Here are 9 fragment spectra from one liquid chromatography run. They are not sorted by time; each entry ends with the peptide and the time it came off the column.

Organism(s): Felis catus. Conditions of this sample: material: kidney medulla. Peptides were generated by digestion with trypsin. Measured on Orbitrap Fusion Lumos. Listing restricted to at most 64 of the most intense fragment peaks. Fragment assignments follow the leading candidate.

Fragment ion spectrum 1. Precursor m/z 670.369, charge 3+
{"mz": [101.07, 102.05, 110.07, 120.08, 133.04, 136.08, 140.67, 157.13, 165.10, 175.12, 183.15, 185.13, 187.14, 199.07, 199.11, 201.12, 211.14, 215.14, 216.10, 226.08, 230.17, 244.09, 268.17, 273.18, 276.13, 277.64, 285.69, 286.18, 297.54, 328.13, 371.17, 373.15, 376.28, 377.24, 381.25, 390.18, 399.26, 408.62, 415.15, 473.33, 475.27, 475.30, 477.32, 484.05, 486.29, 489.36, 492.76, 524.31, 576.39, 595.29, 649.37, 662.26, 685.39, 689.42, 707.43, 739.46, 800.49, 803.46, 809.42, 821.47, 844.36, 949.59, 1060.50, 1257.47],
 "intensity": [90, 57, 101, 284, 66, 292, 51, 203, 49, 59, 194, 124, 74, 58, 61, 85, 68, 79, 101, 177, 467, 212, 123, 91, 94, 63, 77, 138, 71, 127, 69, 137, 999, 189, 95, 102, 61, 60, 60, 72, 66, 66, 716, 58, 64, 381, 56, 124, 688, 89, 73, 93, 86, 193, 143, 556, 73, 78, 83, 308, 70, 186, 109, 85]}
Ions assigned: y1 (376.28); y2 (477.32); y3 (576.39); y4 (739.46); y6 (949.59); y6^2+ (475.30); b2 (185.13); b3 (286.18); b4 (399.26); b7 (685.39); b10 (1060.50); b3-18 (268.17); b4-18 (381.25); a2 (157.13); int(PL-28) (183.15); int(IT-28) (187.14); int(VT) (201.12); int(PL) (211.14); int(IT) (215.14); int(SQ) (216.10); int(C[+57.0215]PL) (371.17); Q immonium (101.07); C(cam) immonium (133.04); Y immonium (136.08); tag ion (230.17)
Candidate: AITIASQTNC[+57.0215]PLYVTK[+229.1629] 0.99
tR = 97.5 min

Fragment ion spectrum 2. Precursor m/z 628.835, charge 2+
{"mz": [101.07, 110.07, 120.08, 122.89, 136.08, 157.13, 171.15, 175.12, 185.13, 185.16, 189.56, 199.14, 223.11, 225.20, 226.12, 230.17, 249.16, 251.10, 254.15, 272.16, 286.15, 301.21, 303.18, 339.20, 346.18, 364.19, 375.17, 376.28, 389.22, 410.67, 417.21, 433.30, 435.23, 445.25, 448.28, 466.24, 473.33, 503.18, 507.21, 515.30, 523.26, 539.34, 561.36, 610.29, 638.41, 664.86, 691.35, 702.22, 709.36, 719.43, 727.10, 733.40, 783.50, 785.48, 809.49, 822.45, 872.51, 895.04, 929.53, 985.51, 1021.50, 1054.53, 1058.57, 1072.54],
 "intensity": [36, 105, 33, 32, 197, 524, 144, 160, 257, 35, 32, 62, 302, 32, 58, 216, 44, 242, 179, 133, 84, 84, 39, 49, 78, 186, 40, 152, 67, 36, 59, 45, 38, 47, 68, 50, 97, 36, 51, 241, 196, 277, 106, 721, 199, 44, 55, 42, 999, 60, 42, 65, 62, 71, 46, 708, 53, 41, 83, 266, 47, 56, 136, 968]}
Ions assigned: y1 (175.12); y2 (303.18); y3 (466.24); y4 (523.26); y5 (610.29); y6 (709.36); y7 (822.45); y8 (985.51); y9 (1072.54); b2 (185.13); b3 (272.16); b4 (435.23); y2-17 (286.15); y6-18 (691.35); y6-18^2+ (346.18); y9-18 (1054.53); b3-18 (254.15); b4-18 (417.21); a2 (157.13); int(SY-28) (223.11); int(SY) (251.10); int(ISY) (364.19); Q immonium (101.07); Y immonium (136.08)
Candidate: AISYLVSGYQR 0.99
tR = 51.2 min

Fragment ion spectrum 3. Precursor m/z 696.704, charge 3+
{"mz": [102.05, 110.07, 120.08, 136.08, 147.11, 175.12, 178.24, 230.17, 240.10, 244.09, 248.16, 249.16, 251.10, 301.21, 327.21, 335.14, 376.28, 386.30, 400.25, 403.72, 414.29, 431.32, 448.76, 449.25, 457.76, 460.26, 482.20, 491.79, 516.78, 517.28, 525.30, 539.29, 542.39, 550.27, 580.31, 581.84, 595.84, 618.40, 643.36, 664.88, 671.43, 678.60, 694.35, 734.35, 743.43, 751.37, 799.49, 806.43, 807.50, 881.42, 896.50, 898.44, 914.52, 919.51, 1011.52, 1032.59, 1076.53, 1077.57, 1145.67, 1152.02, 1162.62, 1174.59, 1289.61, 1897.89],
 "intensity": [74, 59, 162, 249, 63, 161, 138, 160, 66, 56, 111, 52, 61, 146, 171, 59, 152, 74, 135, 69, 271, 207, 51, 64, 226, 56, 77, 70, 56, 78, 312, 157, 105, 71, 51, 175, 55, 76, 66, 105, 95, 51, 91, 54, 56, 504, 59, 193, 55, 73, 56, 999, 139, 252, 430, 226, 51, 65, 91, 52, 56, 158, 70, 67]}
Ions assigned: y1 (175.12); y4 (580.31); y5 (694.35); y6 (751.37); y7 (898.44); y8 (1011.52); y9 (1174.59); y10 (1289.61); b3 (542.39); b4 (671.43); b5 (799.49); b5^2+ (400.25); b6 (914.52); b6^2+ (457.76); b7 (1077.57); b7^2+ (539.29); b8^2+ (595.84); y6-17 (734.35); y7-17 (881.42); b4-18^2+ (327.21); b6-18 (896.50); b6-18^2+ (448.76); b6-17^2+ (449.25); int(QD) (244.09); int(GNY) (335.14); int(FGNY) (482.20); E immonium (102.05); F immonium (120.08); Y immonium (136.08); tag ion (230.17)
Candidate: ALK[+229.1629]EQDYIFGNYIER 0.99
tR = 110.0 min

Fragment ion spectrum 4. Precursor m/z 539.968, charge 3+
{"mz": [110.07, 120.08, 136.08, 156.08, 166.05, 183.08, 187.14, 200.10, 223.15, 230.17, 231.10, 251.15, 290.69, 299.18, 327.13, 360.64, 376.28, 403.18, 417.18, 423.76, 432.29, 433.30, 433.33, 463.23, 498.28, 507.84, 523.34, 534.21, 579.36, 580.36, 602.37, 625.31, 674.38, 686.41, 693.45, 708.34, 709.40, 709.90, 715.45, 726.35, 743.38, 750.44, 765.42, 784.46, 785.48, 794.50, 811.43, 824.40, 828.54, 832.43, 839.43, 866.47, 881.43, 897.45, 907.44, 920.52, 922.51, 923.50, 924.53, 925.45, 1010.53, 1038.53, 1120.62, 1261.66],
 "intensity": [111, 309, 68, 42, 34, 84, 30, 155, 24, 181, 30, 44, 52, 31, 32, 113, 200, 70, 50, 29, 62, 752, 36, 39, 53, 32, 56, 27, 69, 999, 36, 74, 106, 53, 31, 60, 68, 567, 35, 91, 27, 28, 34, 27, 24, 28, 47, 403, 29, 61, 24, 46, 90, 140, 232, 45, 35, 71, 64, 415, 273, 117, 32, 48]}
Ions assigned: y1 (376.28); y2 (433.30); y3 (580.36); y3^2+ (290.69); y4 (693.45); y5 (794.50); y9 (1120.62); y11^2+ (674.38); y12^2+ (709.90); b2 (200.10); b5 (498.28); b9 (824.40); b10 (925.45); b10^2+ (463.23); b11 (1038.53); y13-17^2+ (765.42); b2-17 (183.08); b10-18 (907.44); a10 (897.45); a11 (1010.53); int(AAR) (299.18); int(PGGD) (327.13); F immonium (120.08); tag ion (230.17)
Candidate: AQAARPGGDTIFGK[+229.1629] 0.99
tR = 31.4 min

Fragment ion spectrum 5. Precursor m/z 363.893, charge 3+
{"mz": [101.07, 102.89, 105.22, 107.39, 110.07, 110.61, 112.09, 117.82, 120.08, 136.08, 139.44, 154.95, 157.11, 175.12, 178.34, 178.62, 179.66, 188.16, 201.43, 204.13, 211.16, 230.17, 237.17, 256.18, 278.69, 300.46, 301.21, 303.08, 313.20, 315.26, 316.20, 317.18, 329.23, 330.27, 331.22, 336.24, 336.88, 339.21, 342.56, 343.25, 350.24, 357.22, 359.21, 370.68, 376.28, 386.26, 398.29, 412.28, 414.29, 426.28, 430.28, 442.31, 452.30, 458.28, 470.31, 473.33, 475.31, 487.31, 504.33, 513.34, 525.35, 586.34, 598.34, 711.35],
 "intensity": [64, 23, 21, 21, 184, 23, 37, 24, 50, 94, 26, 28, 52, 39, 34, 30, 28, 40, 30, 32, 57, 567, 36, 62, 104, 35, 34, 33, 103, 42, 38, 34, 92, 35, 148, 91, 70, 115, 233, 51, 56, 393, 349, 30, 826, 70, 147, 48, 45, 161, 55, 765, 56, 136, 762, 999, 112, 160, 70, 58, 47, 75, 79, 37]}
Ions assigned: y1 (376.28); y2 (473.33); y2^2+ (237.17); b2 (256.18); b3 (357.22); b4 (470.31); y6-18^2+ (458.28); b2-17^2+ (120.08); b3-18 (339.21); b4-18 (452.30); a3 (329.23); a4 (442.31); p-64^3+ (342.56); R-17 immonium (112.09); tag ion (230.17)
Candidate: RVTIM[+15.9949]PK[+229.1629] 0.98
tR = 19.8 min

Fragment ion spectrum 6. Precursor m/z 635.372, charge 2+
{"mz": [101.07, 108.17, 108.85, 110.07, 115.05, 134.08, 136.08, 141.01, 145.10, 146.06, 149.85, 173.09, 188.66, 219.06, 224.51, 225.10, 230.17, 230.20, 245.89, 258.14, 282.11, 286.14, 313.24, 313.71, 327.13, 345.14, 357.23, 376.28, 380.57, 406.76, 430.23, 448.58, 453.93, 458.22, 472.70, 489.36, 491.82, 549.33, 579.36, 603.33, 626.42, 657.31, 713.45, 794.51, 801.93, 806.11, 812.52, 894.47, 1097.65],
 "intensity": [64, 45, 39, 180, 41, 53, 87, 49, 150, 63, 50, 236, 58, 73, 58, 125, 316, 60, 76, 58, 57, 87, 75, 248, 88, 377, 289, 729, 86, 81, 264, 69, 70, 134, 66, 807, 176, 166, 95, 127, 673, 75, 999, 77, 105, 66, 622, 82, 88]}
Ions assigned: y1 (376.28); y2 (489.36); y3 (626.42); y4 (713.45); y5 (812.52); y5^2+ (406.76); y7^2+ (491.82); y8 (1097.65); y8^2+ (549.33); b2 (173.09); b4 (345.14); b5 (458.22); b9 (894.47); y5-18 (794.51); b4-18 (327.13); a2 (145.10); a5 (430.23); int(SH) (225.10); int(DGI) (286.14); H immonium (110.07); tag ion (230.17)
Candidate: TADGIVSHLK[+229.1629] 0.99
tR = 31.3 min

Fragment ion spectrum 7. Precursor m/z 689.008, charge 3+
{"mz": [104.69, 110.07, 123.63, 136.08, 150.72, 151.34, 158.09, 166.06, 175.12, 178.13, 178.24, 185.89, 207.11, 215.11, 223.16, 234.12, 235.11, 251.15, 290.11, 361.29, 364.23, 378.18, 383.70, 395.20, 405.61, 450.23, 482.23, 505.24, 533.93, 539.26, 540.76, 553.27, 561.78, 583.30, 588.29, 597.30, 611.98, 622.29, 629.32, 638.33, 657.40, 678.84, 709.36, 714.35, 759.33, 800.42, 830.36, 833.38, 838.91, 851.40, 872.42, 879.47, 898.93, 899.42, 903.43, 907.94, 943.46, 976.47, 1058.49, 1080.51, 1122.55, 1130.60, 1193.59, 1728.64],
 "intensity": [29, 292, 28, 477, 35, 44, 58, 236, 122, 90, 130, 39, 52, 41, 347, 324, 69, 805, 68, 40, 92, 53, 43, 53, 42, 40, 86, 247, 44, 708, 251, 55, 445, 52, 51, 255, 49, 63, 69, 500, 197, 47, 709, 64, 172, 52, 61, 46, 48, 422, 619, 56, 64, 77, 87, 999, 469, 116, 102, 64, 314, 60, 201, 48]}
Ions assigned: y1 (175.12); y3 (395.20); y4 (482.23); y5 (539.26); y6 (638.33); y7 (709.36); y8 (872.42); y9 (943.46); y10 (1058.49); y15^2+ (851.40); y16^2+ (907.94); y17^2+ (976.47); b2 (251.15); b3 (364.23); b7 (879.47); b9 (1122.55); b9^2+ (561.78); b10 (1193.59); b10^2+ (597.30); b11^2+ (678.84); b12^2+ (714.35); y1-17 (158.09); y2-17 (215.11); y3-17 (378.18); y16-18^2+ (898.93); y16-17^2+ (899.42); b9-17^2+ (553.27); b10-18^2+ (588.29); a2 (223.16); int(AY-28) (207.11); int(AY) (235.11); H immonium (110.07); Y immonium (136.08)
Candidate: LHITREEQDAYAVGSYGR 0.99
tR = 27.7 min

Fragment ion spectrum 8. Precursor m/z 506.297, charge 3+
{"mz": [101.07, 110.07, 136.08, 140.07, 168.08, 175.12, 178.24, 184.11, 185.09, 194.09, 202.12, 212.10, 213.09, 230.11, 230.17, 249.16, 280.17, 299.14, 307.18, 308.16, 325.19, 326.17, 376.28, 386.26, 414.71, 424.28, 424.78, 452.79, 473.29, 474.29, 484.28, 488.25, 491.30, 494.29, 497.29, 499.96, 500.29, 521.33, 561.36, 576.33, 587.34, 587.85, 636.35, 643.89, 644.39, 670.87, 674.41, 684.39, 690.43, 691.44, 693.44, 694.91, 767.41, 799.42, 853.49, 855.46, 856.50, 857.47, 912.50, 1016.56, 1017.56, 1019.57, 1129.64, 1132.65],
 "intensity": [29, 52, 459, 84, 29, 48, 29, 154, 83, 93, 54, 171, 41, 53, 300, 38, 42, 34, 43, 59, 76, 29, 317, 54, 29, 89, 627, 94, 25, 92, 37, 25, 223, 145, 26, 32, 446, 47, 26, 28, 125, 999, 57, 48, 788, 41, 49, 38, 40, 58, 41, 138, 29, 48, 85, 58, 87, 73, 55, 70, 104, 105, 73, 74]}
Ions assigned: y1 (376.28); y2 (491.30); y3^2+ (424.78); y5^2+ (587.85); y6^2+ (644.39); y7^2+ (694.91); b2 (230.11); y2-18 (473.29); b2-18 (212.10); b2-17 (213.09); b3-18 (325.19); b3-17 (326.17); b4-18 (488.25); a1 (101.07); a2 (202.12); p-18^3+ (500.29); int(YK[+229.1629]) (521.33); int(YK[+229.1629]D) (636.35); int(YYK[+229.1629]) (684.39); int(YYK[+229.1629]D) (799.42); Y immonium (136.08); tag ion (230.17)
Candidate: QTLYYK[+229.1629]DK[+229.1629] 0.99
tR = 26.8 min

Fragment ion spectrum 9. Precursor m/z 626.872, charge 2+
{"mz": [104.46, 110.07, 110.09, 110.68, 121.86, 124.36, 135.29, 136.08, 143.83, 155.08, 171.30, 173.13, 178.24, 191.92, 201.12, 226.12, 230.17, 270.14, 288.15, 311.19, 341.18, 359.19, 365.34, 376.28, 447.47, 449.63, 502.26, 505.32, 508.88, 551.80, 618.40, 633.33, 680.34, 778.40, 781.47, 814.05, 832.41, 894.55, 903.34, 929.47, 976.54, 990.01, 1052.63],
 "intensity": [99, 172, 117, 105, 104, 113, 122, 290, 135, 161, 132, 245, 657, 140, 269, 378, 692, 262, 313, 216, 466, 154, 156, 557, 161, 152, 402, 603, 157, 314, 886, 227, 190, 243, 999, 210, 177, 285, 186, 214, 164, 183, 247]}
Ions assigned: y1 (376.28); y2 (505.32); y3 (618.40); y4 (781.47); y5 (894.55); y7 (1052.63); b2 (201.12); b3 (288.15); b4 (359.19); b3-18 (270.14); b4-18 (341.18); a2 (173.13); Y immonium (136.08); tag ion (230.17)
Candidate: SLSAIYLEK[+229.1629] 0.99
tR = 82.6 min